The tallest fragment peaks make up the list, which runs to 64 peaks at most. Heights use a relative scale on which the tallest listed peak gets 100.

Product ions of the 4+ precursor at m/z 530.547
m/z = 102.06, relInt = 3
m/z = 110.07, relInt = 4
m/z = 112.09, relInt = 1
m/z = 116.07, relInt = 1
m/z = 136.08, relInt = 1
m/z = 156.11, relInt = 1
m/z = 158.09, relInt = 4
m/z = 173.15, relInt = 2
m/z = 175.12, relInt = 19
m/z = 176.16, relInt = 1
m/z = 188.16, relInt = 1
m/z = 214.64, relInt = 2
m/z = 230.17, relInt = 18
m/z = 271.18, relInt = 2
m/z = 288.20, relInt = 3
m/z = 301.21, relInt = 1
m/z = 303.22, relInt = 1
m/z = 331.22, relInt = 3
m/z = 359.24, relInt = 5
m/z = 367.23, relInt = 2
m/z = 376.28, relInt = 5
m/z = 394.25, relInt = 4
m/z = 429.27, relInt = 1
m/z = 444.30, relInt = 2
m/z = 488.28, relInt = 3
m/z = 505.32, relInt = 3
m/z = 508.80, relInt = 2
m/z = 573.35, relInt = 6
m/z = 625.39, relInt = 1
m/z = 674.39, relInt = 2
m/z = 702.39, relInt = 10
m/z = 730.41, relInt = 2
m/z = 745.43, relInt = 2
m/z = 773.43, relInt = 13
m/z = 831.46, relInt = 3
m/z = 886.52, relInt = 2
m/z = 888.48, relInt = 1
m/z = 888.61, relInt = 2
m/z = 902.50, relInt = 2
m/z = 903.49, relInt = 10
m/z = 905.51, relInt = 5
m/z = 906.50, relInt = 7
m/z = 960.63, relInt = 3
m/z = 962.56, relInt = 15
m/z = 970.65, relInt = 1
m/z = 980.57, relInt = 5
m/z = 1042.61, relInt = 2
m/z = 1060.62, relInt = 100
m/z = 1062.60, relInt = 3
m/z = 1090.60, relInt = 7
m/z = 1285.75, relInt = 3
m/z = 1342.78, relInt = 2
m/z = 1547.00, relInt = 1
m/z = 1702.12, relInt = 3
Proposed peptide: [TMT6plex]-MGGEEK[TMT6plex]PIGAGEEK[TMT6plex] [60%]
Peak assignments: 376.28 = y1 | 505.32 = y2 | 1090.60 = b6 | 488.28 = y2-NH3 | 1062.60 = a6 | 102.06 = immonium E | 230.17 = cleaved tag

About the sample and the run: Sample organism: Homo sapiens. Experimental condition: strain: iPSC line with NKX2-1 GFP and SFTPC tdTomato reporters; material: iPSC-derived alveolar epithelial type 2 cells; genotype: doxycycline-inducible KRAS G12D in AAVS1; extract: whole proteome; tmt mix: doxycycline vs vehicle. Digestion protease: trypsin. The measurements were made on Q Exactive HF-X. Note that fragments of known charge are reported as if singly charged.